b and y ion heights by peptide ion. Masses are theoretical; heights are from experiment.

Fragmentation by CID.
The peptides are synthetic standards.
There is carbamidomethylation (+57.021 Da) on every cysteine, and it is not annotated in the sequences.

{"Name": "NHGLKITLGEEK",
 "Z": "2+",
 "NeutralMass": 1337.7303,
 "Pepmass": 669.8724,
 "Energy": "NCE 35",
 "peakList": {"252.109": [320, "b2"],"276.155": [200, "y2"],"309.131": [120, "b3"],"405.198": [120, "y3"],"422.215": [160, "b4"],"439.266": [40, "b8^2"],"462.219": [200, "y4"],"515.811": [40, "y9^2"],"544.322": [80, "y10^2"],"550.310": [80, "b5"],"575.304": [80, "y5"],"596.820": [160, "b11^2"],"612.851": [639, "y11^2"],"663.394": [120, "b6"],"676.351": [200, "y6"],"764.441": [80, "b7"],"789.435": [360, "y7"],"877.525": [120, "b8"],"917.530": [400, "y8"],"1030.614": [160, "y9"],"1063.589": [320, "b10"],"1087.636": [999, "y10"],"1192.632": [120, "b11"]}}

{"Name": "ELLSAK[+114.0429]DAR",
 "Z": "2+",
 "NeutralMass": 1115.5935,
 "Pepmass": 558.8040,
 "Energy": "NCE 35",
 "peakList": {"175.119": [60, "y1"],"243.134": [260, "b2"],"246.156": [200, "y2"],"302.164": [20, "y4^2"],"337.683": [200, "y5^2"],"356.218": [120, "b3"],"361.183": [290, "y3"],"381.199": [380, "y6^2"],"436.230": [30, "b7^2"],"437.741": [829, "y7^2"],"443.250": [50, "b4"],"471.748": [20, "b8^2"],"494.283": [80, "y8^2"],"514.287": [80, "b5"],"603.321": [500, "y4"],"674.358": [400, "y5"],"756.425": [80, "b6"],"761.390": [999, "y6"],"871.452": [90, "b7"],"874.474": [300, "y7"],"942.489": [50, "b8"],"987.558": [20, "y8"]}}

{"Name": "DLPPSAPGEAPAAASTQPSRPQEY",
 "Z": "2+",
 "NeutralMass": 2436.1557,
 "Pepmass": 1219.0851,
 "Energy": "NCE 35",
 "peakList": {"536.235": [10, "y4"],"581.293": [20, "b6"],"876.421": [110, "y7"],"928.942": [110, "y18^2"],"935.447": [30, "b10"],"964.461": [20, "y19^2"],"1004.480": [10, "y8"],"1064.027": [10, "b22^2"],"1103.537": [10, "b12"],"1105.527": [999, "y9"],"1128.548": [20, "b23^2"],"1161.572": [30, "y23^2"],"1174.574": [10, "b13"],"1192.559": [40, "y10"],"1245.611": [20, "b14"],"1263.596": [20, "y11"],"1334.634": [20, "y12"],"1502.723": [80, "y14"],"1561.749": [50, "b17"],"1573.760": [30, "y15"],"1856.877": [90, "y18"],"1901.935": [20, "b20"]}}

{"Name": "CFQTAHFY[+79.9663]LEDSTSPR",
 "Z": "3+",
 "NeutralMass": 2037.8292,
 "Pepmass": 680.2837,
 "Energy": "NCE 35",
 "peakList": {"272.172": [70, "y2"],"274.145": [10, "y5^2"],"308.106": [80, "b2"],"331.659": [30, "y6^2"],"359.204": [110, "y3"],"373.158": [70, "b6^2"],"396.180": [20, "y7^2"],"436.165": [110, "b3"],"446.692": [50, "b7^2"],"452.722": [60, "y8^2"],"460.251": [150, "y4"],"537.213": [60, "b4"],"547.283": [330, "y5"],"568.207": [370, "b8^2"],"574.237": [50, "y9^2"],"608.250": [140, "b5"],"624.749": [250, "b9^2"],"647.771": [330, "y10^2"],"662.310": [999, "y6"],"689.270": [100, "b10^2"],"716.301": [110, "y11^2"],"745.309": [70, "b6"],"746.784": [310, "b11^2"],"751.819": [120, "y12^2"],"790.300": [100, "b12^2"],"791.353": [260, "y7"],"802.343": [400, "y13^2"],"840.824": [60, "b13^2"],"866.372": [180, "y14^2"],"884.340": [30, "b14^2"],"892.377": [40, "b7"],"904.437": [180, "y8"],"932.866": [70, "b15^2"],"939.907": [90, "y15^2"],"1135.407": [50, "b8"],"1147.467": [50, "y9"],"1248.491": [40, "b9"],"1294.535": [20, "y10"],"1377.533": [20, "b10"]}}

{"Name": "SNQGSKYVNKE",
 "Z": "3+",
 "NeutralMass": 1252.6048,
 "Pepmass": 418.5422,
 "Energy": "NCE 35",
 "peakList": {"148.060": [20, "y1"],"202.082": [245, "b2"],"245.137": [51, "y4^2"],"276.155": [20, "y2"],"301.648": [31, "b6^2"],"326.669": [153, "y5^2"],"330.141": [92, "b3"],"383.180": [82, "b7^2"],"387.162": [31, "b4"],"390.198": [510, "y3"],"432.714": [51, "b8^2"],"434.232": [112, "y7^2"],"462.743": [968, "y8^2"],"474.194": [20, "b5"],"489.267": [255, "y4"],"526.772": [999, "y9^2"],"553.783": [31, "b10^2"],"583.794": [122, "y10^2"],"602.289": [41, "b6"],"652.330": [133, "y5"],"765.353": [20, "b7"]}}

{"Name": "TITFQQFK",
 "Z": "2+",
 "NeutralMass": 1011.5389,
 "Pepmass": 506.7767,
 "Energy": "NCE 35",
 "peakList": {"215.139": [220, "b2"],"294.181": [20, "y2"],"316.187": [30, "b3"],"399.711": [60, "y6^2"],"422.240": [20, "y3"],"550.298": [40, "y4"],"697.367": [90, "y5"],"719.372": [10, "b6"],"798.414": [999, "y6"],"866.441": [20, "b7"]}}

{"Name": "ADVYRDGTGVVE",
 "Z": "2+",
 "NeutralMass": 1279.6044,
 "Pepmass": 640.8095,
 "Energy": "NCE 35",
 "peakList": {"247.129": [330, "y2"],"286.140": [30, "b3"],"403.219": [30, "y4"],"449.203": [20, "b4"],"468.215": [30, "b9^2"],"504.266": [170, "y5"],"517.749": [490, "b10^2"],"547.777": [100, "y10^2"],"561.288": [30, "y6"],"567.283": [899, "b11^2"],"605.304": [110, "b5"],"676.315": [50, "y7"],"720.331": [50, "b6"],"777.353": [40, "b7"],"832.416": [70, "y8"],"878.400": [100, "b8"],"935.422": [70, "b9"],"995.479": [90, "y9"],"1034.490": [999, "b10"],"1133.559": [190, "b11"]}}